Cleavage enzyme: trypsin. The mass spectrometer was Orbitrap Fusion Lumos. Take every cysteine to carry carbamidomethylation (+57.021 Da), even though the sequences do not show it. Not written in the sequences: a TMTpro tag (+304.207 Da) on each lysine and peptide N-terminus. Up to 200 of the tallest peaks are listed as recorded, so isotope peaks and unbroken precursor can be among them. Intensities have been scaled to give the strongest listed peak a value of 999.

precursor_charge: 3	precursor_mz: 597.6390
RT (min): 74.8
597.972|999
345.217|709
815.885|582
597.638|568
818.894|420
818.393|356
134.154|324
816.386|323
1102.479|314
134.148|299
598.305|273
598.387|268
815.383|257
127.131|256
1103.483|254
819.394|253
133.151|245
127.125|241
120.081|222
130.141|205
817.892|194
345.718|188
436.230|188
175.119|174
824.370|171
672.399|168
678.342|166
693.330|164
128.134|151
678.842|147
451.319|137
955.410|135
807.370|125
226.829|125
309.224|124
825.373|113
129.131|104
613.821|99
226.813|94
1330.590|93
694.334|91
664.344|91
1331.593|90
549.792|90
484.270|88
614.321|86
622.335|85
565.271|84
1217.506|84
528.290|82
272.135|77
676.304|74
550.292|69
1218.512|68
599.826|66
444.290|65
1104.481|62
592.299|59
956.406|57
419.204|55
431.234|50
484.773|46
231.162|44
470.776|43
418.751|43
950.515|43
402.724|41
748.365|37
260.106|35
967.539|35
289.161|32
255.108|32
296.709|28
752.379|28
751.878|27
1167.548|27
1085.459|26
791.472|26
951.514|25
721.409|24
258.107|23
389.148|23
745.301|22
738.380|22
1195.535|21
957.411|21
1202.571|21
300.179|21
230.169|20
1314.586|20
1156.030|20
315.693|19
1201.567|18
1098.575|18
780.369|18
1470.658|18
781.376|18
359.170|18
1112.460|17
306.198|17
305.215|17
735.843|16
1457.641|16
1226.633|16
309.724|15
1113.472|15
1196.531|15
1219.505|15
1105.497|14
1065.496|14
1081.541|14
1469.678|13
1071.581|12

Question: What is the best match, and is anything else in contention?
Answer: RLDFMMQEFNR (99%)

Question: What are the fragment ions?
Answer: 120.081 imm. F, 127.125 tag reporter, 127.131 tag reporter, 128.134 tag reporter, 129.131 tag reporter, 130.141 tag reporter, 133.151 tag reporter, 134.148 tag reporter, 134.154 tag reporter, 175.119 y1, 231.162 b1(2+), 258.107 int(QE), 260.106 int(MQ), 272.135 y2-17, 289.161 y2, 305.215 whole tag, 345.217 b3(2+), 345.718 b3(2+)+i, 389.148 int(MQE), 418.751 b4(2+), 419.204 y3-17, 436.230 y3, 484.270 b5(2+), 484.773 b5(2+)+i, 549.792 b6(2+), 550.292 b6(2+)+i, 565.271 y4, 597.638 precursor(3+), 597.972 precursor(3+)+i, 598.305 precursor(3+)+2i, 613.821 b7(2+), 614.321 b7(2+)+i, 672.399 b3-17, 676.304 y5-17, 678.342 b8(2+), 678.842 b8(2+)+i, 693.330 y5, 694.334 y5+i, 751.878 b9(2+), 752.379 b9(2+)+i, 824.370 y6, 825.373 y6+i, 950.515 b5-17, 951.514 b5-17+i, 955.410 y7, 956.406 y7+i, 957.411 y7+2i, 967.539 b5, 1081.541 b6-17, 1085.459 y8-17, 1098.575 b6, 1102.479 y8, 1103.483 y8+i, 1104.481 y8+2i, 1217.506 y9, 1218.512 y9+i, 1219.505 y9+2i, 1226.633 b7, 1330.590 y10, 1331.593 y10+i

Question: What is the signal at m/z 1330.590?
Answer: The peak at m/z 1330.590 is the ion y10, which here means the last 10 residues (LDFMMQEFNR), charge 1+.